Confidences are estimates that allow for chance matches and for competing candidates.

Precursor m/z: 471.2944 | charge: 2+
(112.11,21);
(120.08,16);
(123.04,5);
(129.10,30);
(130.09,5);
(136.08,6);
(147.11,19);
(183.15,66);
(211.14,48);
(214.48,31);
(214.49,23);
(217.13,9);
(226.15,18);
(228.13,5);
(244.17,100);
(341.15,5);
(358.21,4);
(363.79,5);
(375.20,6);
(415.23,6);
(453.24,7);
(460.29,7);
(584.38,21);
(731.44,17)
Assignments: 112.11 [a1], 120.08 [immonium F], 129.10 [y1-H2O], 130.09 [y1-NH3], 147.11 [y1], 183.15 [a2], 211.14 [b2], 226.15 [y2-H2O], 228.13 [internal GLG], 244.17 [y2], 358.21 [b3], 375.20 [internal FGLG], 415.23 [b4], 584.38 [y6], 731.44 [y7]
Peptide: (+26.02)-LAFGLGLPK
How sure: 90%
Theoretical neutral mass: 940.5746 Da
Error: -0.4 ppm
Intensity explained: 79%
Cleavages seen: 5 of 8
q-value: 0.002
Observed mass: 940.574 Da
Residues whose order the peaks leave open: L1-A2, L5-L7

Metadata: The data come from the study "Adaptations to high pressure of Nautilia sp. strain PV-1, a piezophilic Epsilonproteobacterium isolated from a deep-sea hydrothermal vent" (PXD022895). The sample material stems from Nautilia sp. PV-1. The study examines how hydrostatic pressure affects protein expression in a piezophilic, thermophilic, chemolithoautotrophic deep-sea vent bacterium. Cells were grown in a high-pressure continuous culture at high pressure (20 MPa) and low pressure, and in low-pressure batch culture, and compared by label-free spectral-counting proteomics with two biological and two technical replicates. Experimental condition: strain: PV-1; material: cells; genome: NZ_CP026530. The protease here was trypsin. For these measurements the instrument was Q Exactive HF.